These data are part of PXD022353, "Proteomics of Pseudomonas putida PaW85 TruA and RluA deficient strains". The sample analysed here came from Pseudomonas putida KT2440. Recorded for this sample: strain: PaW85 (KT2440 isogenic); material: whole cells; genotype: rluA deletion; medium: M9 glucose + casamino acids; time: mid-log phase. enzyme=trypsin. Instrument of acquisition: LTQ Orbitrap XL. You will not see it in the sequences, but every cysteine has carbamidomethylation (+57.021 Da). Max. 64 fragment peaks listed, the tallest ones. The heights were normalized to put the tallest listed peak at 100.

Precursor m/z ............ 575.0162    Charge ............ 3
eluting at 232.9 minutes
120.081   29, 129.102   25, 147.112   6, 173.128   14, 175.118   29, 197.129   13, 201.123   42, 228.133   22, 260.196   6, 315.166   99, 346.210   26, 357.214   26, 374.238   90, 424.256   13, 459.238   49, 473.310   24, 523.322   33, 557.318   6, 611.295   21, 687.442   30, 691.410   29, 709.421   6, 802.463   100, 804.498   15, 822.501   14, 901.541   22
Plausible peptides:
* VPVINVSLVDLTVNLK	very strong, 99%
PTMs: none | Molecular formula: C79H139N19O23 | Monoisotopic mass: 1722.0291 Da | Bonds covered: 10 of 15 | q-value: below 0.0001 | From protein: Glyceraldehyde-3-phosphate dehydrogenase (gapA, Q88P44) | Order not fixed by the main ion series: V1-P2, V3-N5, V6-S7, L11-T12
Assigned peaks: 129.102 (y1-H2O), 147.112 (y1), 173.128 (int. SL-CO), 197.129 (b2), 201.123 (int. SL), 228.133 (int. IN), 260.196 (y2), 315.166 (int. TVN), 357.214 (y3-NH3), 374.238 (y3), 424.256 (int. PVIN), 473.310 (y4), 523.322 (b5), 687.442 (y6), 691.410 (b7-H2O), 709.421 (b7), 802.463 (y7), 804.498 (b8-H2O), 822.501 (b8), 901.541 (y8)